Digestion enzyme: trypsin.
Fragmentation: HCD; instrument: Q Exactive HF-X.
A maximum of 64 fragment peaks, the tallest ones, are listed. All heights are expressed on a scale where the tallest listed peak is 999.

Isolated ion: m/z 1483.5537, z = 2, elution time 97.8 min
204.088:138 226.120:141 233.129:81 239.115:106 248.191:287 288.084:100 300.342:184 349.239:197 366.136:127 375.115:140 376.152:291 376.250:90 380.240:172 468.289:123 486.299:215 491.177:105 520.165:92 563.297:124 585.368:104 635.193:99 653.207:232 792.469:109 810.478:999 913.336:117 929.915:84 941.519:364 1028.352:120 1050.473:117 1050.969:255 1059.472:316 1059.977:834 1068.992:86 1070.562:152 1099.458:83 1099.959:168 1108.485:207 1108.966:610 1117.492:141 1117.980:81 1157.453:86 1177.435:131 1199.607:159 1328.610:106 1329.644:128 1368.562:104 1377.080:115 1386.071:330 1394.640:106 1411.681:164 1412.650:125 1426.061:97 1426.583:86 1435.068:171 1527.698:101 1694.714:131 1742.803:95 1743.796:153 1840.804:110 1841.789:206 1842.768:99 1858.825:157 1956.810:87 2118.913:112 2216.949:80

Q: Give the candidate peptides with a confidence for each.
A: {"DGDSYDPYDFS(ph)DT(ph)EEEMPQVHTPK(+4)": "98%"}

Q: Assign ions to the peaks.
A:
* 248.19 = y2
* 288.08 = b3
* 349.24 = y3
* 375.12 = b4
* 376.15 = int YDP
* 468.29 = y4-H2O
* 486.30 = y4
* 491.18 = int DPYD
* 520.17 = b5-H2O
* 563.30 = int PQVHT
* 585.37 = y5
* 635.19 = b6-H2O
* 653.21 = b6
* 792.47 = y7-H2O
* 810.48 = y7
* 913.34 = b8
* 941.52 = y8
* 1028.35 = b9
* 1070.56 = y9
* 1157.45 = y18²⁺
* 1199.61 = y10
* 1411.68 = y12-H3PO4
* 1840.80 = y15-H3PO4

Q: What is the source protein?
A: DNA replication licensing factor MCM3 (MCM3, P25205), residues 701 to 724.

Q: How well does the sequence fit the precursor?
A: Referenced to the computed m/z of 1483.5505, the error is +2.2 ppm.

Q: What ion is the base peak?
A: The identity of the m/z 810.478 peak is y7: the last 7 residues (PQVHTPK), charge 1+.